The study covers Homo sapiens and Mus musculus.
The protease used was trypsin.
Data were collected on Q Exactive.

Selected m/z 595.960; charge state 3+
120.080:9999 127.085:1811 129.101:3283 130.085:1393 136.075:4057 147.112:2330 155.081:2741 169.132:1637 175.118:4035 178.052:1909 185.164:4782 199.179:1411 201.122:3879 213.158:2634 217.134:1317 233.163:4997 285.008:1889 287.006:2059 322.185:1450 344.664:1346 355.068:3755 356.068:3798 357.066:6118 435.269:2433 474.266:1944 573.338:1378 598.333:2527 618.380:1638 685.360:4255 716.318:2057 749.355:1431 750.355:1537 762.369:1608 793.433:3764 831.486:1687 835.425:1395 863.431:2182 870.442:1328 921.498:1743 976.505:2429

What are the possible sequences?
1) FTC[+57.0215]HGLVTGQSYIFR, almost certain, 99%

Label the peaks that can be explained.
ion	m/z
imm F	120.080
imm Y	136.075
y1	175.118
y2	322.185
y3	435.269
y4	598.333
y5	685.360
b6	716.318
y7	870.442

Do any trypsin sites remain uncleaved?
No site was missed.